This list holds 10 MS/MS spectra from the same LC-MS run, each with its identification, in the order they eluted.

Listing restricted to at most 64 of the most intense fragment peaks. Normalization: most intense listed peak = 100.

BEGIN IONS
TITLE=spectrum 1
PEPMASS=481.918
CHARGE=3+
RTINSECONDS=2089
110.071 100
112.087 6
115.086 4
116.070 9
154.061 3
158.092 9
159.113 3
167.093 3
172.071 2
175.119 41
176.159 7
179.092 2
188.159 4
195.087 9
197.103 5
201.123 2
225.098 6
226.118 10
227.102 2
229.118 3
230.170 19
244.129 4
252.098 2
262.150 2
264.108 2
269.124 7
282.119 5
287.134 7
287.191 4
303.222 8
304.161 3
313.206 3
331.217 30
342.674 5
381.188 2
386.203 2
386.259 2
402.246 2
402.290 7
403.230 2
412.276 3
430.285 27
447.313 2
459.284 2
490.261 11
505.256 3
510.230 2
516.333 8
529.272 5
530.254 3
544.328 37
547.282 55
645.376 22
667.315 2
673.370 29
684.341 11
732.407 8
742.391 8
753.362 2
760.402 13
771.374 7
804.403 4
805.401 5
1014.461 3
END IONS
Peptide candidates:
* (+229.16)-TVNESHGSVER (near certain)
Fragment annotation: 110.071 -> Imm-H | 547.282 -> y5 | 175.119 -> y1 | 544.328 -> b3 | 331.217 -> b1 | 673.370 -> b4 | 430.285 -> b2 | 645.376 -> a4 | 230.170 -> tag ion | 760.402 -> b5 | 684.341 -> y6 | 490.261 -> y4 | 226.118 -> GSV-H2O internal | 195.087 -> HG internal | 158.092 -> y1-NH3 | 742.391 -> b5-H2O | 732.407 -> a5 | 516.333 -> a3 | 303.222 -> a1 | 402.290 -> a2 | 771.374 -> y7 | 287.134 -> y2-NH3 | 225.098 -> SH internal | 112.087 -> Imm-R-NH3 | 529.272 -> y5-H2O | 342.674 -> y6++ | 197.103 -> SH-CO internal | 282.119 -> SHG internal | 244.129 -> GSV internal | 167.093 -> HG-CO internal | 229.118 -> VE internal | 1014.461 -> y9 | 530.254 -> y5-NH3 | 304.161 -> y2 | 412.276 -> b2-H2O | 381.188 -> HGSV internal | 386.203 -> y3-NH3 | 753.362 -> y7-H2O | 403.230 -> y3 | 667.315 -> y6-NH3 | 264.108 -> SHG-H2O internal | 201.123 -> VE-CO internal

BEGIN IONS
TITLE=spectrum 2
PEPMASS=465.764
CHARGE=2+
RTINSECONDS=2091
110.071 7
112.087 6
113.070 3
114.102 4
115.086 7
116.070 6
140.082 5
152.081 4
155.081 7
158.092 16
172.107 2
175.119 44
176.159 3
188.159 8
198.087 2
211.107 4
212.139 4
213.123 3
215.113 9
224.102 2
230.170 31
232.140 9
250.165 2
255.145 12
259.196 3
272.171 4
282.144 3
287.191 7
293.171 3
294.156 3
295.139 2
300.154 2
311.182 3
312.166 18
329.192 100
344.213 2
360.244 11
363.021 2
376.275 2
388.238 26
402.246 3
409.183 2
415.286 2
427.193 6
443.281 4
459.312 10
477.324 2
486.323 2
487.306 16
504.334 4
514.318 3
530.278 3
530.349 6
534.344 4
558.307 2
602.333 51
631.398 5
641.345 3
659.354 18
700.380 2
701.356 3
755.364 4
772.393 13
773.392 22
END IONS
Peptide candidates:
* (+229.16)-GTVDGPR (near certain)
Fragment annotation: 329.192 -> y3 | 602.333 -> b4 | 175.119 -> y1 | 230.170 -> tag ion | 388.238 -> b2 | 659.354 -> b5 | 312.166 -> y3-NH3 | 158.092 -> y1-NH3 | 487.306 -> b3 | 255.145 -> y2-NH3 | 360.244 -> a2 | 459.312 -> a3 | 287.191 -> b1 | 155.081 -> GP internal | 427.193 -> y4-NH3 | 112.087 -> Imm-R-NH3 | 272.171 -> y2 | 259.196 -> a1 | 641.345 -> b5-H2O | 311.182 -> y3-H2O

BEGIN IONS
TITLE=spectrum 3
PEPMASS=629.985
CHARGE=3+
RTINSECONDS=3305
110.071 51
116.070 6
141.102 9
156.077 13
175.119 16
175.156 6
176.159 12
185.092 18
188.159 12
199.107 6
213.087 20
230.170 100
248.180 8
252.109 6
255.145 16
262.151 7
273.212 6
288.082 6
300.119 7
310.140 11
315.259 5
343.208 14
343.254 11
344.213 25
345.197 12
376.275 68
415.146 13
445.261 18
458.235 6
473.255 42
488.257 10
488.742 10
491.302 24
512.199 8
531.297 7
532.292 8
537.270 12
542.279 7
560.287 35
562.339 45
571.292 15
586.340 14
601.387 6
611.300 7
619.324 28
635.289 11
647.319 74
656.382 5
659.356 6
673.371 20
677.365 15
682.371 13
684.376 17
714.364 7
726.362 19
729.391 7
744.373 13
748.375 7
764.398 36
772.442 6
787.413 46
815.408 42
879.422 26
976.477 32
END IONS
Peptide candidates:
* (+229.16)-NESSPAPPDSDADK(+229.16) (near certain)
Fragment annotation: 230.170 -> tag ion | 647.319 -> b4 | 376.275 -> y1 | 787.413 -> a6 | 562.339 -> y3 | 815.408 -> b6 | 473.255 -> b2 | 764.398 -> y5 | 560.287 -> b3 | 976.477 -> y7 | 619.324 -> a4 | 879.422 -> y6 | 344.213 -> b1 | 491.302 -> y2 | 213.087 -> PD internal | 726.362 -> b5-H2O | 185.092 -> SP internal | 445.261 -> a2 | 677.365 -> y4 | 415.146 -> PDSD internal | 744.373 -> b5 | 537.270 -> y8++ | 310.140 -> PPD internal | 488.742 -> y7++ | 532.292 -> a3 | 512.199 -> PPDSD internal | 300.119 -> PDS internal | 542.279 -> b3-H2O | 659.356 -> y4-H2O

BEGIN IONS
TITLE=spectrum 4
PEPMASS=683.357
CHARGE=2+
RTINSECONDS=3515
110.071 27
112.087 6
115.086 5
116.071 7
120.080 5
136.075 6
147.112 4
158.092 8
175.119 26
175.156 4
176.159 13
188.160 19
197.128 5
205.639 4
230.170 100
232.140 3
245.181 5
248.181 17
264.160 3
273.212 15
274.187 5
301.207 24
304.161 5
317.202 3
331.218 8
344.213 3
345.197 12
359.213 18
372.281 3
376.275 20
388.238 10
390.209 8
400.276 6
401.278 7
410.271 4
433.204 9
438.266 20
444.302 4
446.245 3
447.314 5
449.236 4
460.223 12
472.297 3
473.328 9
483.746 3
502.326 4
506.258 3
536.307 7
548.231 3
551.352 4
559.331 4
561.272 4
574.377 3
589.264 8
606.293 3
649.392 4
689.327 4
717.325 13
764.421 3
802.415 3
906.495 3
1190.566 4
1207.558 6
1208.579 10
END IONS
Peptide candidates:
* (+229.16)-DDEQLC(+57.02)K(+229.16) (near certain)
Fragment annotation: 230.170 -> tag ion | 376.275 -> y1 | 717.325 -> b4 | 460.223 -> b2 | 345.197 -> b1 | 589.264 -> b3 | 536.307 -> y2 | 649.392 -> y3 | 561.272 -> a3 | 689.327 -> a4 | 906.495 -> y5 | 317.202 -> a1

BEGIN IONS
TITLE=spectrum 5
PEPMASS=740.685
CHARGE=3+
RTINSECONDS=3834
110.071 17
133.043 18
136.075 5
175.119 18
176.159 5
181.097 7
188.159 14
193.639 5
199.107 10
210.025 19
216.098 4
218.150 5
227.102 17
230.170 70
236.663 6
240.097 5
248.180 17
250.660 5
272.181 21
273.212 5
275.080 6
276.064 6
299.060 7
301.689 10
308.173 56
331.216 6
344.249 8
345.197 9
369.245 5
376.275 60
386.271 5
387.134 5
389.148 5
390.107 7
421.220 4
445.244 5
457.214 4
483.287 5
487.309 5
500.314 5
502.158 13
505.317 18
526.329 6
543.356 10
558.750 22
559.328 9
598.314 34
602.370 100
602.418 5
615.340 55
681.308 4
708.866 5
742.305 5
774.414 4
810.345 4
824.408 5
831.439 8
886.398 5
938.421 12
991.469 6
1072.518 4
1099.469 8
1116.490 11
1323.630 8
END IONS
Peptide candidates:
* (+229.16)-RNDPEC(+57.02)DLC(+57.02)GGDPEK(+229.16) (near certain)
Fragment annotation: 602.370 -> y3 | 230.170 -> tag ion | 376.275 -> y1 | 308.173 -> b3++ | 615.340 -> b3 | 598.314 -> b3-NH3 | 558.750 -> b7++ | 133.043 -> Imm-C(cam) | 505.317 -> y2 | 227.102 -> PE internal | 502.158 -> DPEC(+57.02) internal | 1116.490 -> b7 | 199.107 -> PE-CO internal | 301.689 -> y3++ | 831.439 -> y6 | 1099.469 -> b7-NH3 | 390.107 -> C(+57.02)GGD internal | 991.469 -> y7 | 275.080 -> C(+57.02)GG internal | 276.064 -> C(+57.02)D internal | 386.271 -> b1 | 487.309 -> y2-H2O | 193.639 -> b1++ | 387.134 -> PEC(+57.02) internal | 483.287 -> b2-NH3 | 824.408 -> b5-NH3 | 500.314 -> b2 | 250.660 -> b2++ | 389.148 -> C(+57.02)DL internal | 681.308 -> y10-H2O++ | 774.414 -> y5 | 421.220 -> b5++

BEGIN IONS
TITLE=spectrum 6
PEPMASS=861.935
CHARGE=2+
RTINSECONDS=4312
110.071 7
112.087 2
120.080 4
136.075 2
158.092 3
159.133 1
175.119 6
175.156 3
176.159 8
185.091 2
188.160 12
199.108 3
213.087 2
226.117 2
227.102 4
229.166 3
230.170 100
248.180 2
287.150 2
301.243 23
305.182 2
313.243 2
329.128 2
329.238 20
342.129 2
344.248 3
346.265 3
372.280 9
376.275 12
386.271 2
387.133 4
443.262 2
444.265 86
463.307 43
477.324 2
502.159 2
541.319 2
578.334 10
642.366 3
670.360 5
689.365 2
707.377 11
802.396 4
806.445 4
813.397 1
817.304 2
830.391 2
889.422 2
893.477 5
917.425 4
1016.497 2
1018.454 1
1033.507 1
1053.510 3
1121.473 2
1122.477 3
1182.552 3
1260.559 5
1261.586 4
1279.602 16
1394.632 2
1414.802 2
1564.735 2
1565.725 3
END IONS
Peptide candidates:
* (+229.16)-VDPEC(+57.02)SVEDSK(+229.16) (near certain)
Fragment annotation: 230.170 -> tag ion | 444.265 -> b2 | 463.307 -> y2 | 301.243 -> a1 | 329.238 -> b1 | 1279.602 -> y9 | 376.275 -> y1 | 707.377 -> y4 | 578.334 -> y3 | 893.477 -> y6 | 1260.559 -> b9 | 670.360 -> b4 | 227.102 -> PE internal | 917.425 -> b6 | 806.445 -> y5 | 802.396 -> a5 | 1261.586 -> y9-H2O | 387.133 -> PEC(+57.02) internal | 642.366 -> a4 | 1182.552 -> y8 | 1053.510 -> y7 | 199.108 -> PE-CO internal | 502.159 -> DPEC(+57.02) internal | 830.391 -> b5 | 1016.497 -> b7 | 342.129 -> DPE internal | 1394.632 -> y10 | 689.365 -> y4-H2O | 213.087 -> DP internal | 541.319 -> b3 | 889.422 -> a6 | 185.091 -> DP-CO internal

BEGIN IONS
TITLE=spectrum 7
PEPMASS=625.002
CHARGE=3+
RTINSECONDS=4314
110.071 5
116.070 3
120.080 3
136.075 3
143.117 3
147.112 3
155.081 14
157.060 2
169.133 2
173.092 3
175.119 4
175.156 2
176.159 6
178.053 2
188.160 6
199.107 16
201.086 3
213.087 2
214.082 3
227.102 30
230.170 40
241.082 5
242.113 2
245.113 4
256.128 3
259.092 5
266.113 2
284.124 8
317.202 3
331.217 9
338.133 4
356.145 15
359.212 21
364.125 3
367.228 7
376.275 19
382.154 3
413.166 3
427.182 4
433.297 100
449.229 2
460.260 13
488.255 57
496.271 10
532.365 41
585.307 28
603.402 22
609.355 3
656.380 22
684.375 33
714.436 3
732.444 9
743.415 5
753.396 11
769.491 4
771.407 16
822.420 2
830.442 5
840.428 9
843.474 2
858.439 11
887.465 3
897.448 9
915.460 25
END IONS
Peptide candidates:
* (+229.16)-EEPVSSGPEEAVGK(+229.16) (near certain)
Fragment annotation: 433.297 -> y2 | 488.255 -> b2 | 532.365 -> y3 | 230.170 -> tag ion | 684.375 -> b4 | 227.102 -> EP internal | 585.307 -> b3 | 915.460 -> b7 | 656.380 -> a4 | 603.402 -> y4 | 359.212 -> b1 | 376.275 -> y1 | 771.407 -> b5 | 199.107 -> EP-CO internal | 356.145 -> PEE internal | 155.081 -> GP internal | 460.260 -> a2 | 753.396 -> b5-H2O | 858.439 -> b6 | 897.448 -> b7-H2O | 840.428 -> b6-H2O | 331.217 -> a1 | 732.444 -> y5 | 284.124 -> GPE internal | 743.415 -> a5 | 830.442 -> a6 | 259.092 -> EE internal | 241.082 -> EE-H2O internal | 427.182 -> PEEA internal | 338.133 -> PEE-H2O internal | 887.465 -> a7 | 714.436 -> y5-H2O | 413.166 -> GPEE internal | 173.092 -> EA-CO internal | 201.086 -> EA internal | 242.113 -> SGP internal | 843.474 -> y6-H2O | 266.113 -> GPE-H2O internal

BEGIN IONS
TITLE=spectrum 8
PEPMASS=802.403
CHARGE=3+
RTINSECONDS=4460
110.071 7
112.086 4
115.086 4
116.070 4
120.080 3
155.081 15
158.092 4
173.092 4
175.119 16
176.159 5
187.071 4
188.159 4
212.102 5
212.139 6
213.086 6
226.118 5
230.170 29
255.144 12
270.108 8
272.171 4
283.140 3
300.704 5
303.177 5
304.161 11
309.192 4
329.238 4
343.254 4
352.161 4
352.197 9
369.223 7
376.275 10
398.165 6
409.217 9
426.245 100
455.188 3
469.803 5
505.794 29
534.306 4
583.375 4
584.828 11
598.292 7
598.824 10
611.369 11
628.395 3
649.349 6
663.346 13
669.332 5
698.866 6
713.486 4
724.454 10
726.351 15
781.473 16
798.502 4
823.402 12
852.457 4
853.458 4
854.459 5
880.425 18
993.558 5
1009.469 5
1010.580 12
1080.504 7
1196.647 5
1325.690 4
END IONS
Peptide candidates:
* (+229.16)-LRELGPDGEEAEGPGAGDGPPR (near certain)
Fragment annotation: 426.245 -> y4 | 505.794 -> b7++ | 230.170 -> tag ion | 880.425 -> y10 | 175.119 -> y1 | 781.473 -> b5-NH3 | 726.351 -> y8 | 155.081 -> GP internal | 663.346 -> b10++ | 823.402 -> y9 | 1010.580 -> b7 | 255.144 -> y2-NH3 | 611.369 -> b3-NH3 | 598.824 -> b9++ | 724.454 -> b4-NH3 | 409.217 -> y4-NH3 | 352.197 -> y3-NH3 | 270.108 -> GPD internal | 1080.504 -> y12 | 598.292 -> y6 | 369.223 -> y3 | 213.086 -> PD internal | 398.165 -> PGAGD internal | 698.866 -> b11++ | 1009.469 -> y11 | 212.102 -> GPG internal | 226.118 -> PGA internal | 669.332 -> y7 | 1196.647 -> b9 | 993.558 -> b7-NH3 | 534.306 -> b8++ | 1325.690 -> b10 | 798.502 -> b5 | 158.092 -> y1-NH3 | 272.171 -> y2 | 112.086 -> Imm-R-NH3 | 187.071 -> GE internal | 343.254 -> b1 | 455.188 -> PGAGDG internal | 628.395 -> b3 | 283.140 -> GPGA internal

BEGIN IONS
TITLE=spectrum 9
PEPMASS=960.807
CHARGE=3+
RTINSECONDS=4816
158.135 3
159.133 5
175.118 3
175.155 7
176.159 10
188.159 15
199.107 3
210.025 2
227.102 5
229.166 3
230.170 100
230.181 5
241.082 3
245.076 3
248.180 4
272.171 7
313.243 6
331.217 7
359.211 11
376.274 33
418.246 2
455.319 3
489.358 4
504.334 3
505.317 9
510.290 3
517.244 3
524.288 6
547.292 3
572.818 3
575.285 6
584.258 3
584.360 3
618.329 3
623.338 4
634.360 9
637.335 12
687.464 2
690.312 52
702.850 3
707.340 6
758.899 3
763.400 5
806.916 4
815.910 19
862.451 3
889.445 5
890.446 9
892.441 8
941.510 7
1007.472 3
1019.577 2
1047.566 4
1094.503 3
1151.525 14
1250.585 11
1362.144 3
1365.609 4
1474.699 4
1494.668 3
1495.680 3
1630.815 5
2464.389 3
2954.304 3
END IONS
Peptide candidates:
* (+229.16)-ESEDK(+229.16)PEIEDVGSDEEEEK(+229.16) (near certain)
Fragment annotation: 230.170 -> tag ion | 690.312 -> b4 | 376.274 -> y1 | 815.910 -> b10++ | 1151.525 -> y8 | 637.335 -> b7++ | 359.211 -> b1 | 1250.585 -> y9 | 634.360 -> y3 | 505.317 -> y2 | 892.441 -> y5 | 331.217 -> a1 | 524.288 -> b5++ | 575.285 -> b3 | 227.102 -> PE internal | 763.400 -> y4 | 1630.815 -> b10 | 1047.566 -> b5 | 1365.609 -> y10 | 806.916 -> b10-H2O++ | 455.319 -> K(+229.16)P internal | 1094.503 -> y7 | 584.258 -> PEIED internal | 584.360 -> K(+229.16)PE internal | 547.292 -> a3 | 245.076 -> ED internal | 1495.680 -> y11 13C | 199.107 -> PE-CO internal | 572.818 -> b6++ | 1494.668 -> y11 | 1007.472 -> y6 | 1019.577 -> a5 | 418.246 -> a2

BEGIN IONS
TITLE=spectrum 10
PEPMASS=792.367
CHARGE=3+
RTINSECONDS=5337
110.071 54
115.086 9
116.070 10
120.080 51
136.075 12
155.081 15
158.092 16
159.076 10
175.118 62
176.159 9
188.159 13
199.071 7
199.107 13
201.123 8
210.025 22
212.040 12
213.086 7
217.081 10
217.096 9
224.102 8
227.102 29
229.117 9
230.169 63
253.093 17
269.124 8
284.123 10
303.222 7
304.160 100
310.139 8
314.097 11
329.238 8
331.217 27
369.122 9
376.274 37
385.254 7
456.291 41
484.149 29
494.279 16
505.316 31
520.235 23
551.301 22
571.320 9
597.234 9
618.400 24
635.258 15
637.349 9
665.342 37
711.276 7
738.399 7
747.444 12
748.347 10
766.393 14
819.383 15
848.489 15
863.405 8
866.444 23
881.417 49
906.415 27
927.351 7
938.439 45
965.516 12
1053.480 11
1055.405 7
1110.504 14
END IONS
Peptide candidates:
* (+229.16)-TYGNTDGPETGFSAIDTDER (near certain)
Fragment annotation: 304.160 -> y2 | 230.169 -> tag ion | 175.118 -> y1 | 120.080 -> Imm-F | 881.417 -> b6 | 938.439 -> b7 | 665.342 -> b4 | 227.102 -> PE internal | 906.415 -> y8 | 331.217 -> b1 | 520.235 -> y4 | 551.301 -> b3 | 494.279 -> b2 | 158.092 -> y1-NH3 | 819.383 -> y7 | 155.081 -> GP internal | 635.258 -> y5 | 766.393 -> b5 | 1110.504 -> y10 | 199.107 -> PE-CO internal | 136.075 -> Imm-Y | 1053.480 -> y9 | 748.347 -> y6 | 284.123 -> GPE internal | 159.076 -> TG internal | 217.081 -> TD internal | 229.117 -> ID internal | 637.349 -> a4 | 863.405 -> b6-H2O | 201.123 -> ID-CO internal | 738.399 -> a5 | 199.071 -> TD-H2O internal | 303.222 -> a1

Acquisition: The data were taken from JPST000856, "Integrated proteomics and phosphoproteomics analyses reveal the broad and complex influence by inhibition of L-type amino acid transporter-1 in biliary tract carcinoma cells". The sample analysed here came from Homo sapiens. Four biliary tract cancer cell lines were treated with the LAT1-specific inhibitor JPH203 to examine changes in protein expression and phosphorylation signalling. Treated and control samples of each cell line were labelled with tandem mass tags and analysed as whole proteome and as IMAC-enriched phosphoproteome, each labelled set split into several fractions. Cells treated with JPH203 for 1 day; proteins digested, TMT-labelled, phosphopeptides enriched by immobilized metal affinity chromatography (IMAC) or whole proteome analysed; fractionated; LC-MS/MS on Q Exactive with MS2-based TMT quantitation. The sample: strain: KKU-100; material: biliary tract cancer cells; extract: whole proteome. The proteins underwent trypsin digestion. The data come from Q Exactive.